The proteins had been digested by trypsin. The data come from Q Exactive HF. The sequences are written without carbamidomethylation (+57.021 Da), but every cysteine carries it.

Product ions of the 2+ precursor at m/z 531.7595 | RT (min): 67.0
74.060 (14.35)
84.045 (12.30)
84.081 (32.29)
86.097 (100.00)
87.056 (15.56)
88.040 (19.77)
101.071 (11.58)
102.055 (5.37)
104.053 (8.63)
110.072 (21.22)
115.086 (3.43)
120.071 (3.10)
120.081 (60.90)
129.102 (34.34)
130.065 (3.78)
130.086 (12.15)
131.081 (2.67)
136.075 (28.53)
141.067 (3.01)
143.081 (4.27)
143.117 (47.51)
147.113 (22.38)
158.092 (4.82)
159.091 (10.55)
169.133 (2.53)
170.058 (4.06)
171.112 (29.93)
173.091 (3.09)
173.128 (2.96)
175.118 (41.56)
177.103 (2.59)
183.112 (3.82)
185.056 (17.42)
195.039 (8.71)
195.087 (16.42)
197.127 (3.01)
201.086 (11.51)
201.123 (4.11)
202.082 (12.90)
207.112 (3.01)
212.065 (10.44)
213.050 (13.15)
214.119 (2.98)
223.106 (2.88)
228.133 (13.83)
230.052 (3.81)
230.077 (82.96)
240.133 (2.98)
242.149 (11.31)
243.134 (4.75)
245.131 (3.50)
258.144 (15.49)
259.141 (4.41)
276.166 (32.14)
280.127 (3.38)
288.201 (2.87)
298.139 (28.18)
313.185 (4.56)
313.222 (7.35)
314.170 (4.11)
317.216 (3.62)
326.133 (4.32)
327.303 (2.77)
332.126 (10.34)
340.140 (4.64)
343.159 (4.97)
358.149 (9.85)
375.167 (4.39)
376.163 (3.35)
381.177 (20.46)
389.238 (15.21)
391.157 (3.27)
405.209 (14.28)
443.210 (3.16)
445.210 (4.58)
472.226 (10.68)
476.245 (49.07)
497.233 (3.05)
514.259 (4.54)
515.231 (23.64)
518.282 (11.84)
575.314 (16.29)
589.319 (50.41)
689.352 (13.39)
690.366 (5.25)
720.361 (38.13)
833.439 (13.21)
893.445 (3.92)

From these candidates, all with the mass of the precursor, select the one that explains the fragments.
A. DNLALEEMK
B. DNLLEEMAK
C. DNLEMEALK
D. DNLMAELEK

D
Series b and y, matched ions: 5 for A, 5 for B, 5 for C and 8 for D.

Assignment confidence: 99%
Fragment ions:
84.045: immonium E-H2O
84.081: immonium K-NH3
86.097: immonium L/I
87.056: immonium N
88.040: a1
102.055: immonium E
104.053: immonium M
129.102: y1-H2O
130.086: y1-NH3
147.113: y1
202.082: a2
212.065: b2-H2O
213.050: b2-NH3
230.077: b2
258.144: y2-H2O
314.170: internal AEL
326.133: b3-NH3
332.126: internal MAE
343.159: b3
389.238: y3
443.210: internal AELE
445.210: internal LMAE
518.282: y4
589.319: y5
720.361: y6
833.439: y7
Probably co-isolated: AVGLAATDGFNVAETR (3+, m/z 531.27): b2 171.112, y1 175.118, b3 228.133, y2 276.166, y3 405.209, y4 476.245, y5 575.314, y6 689.352, y8 893.445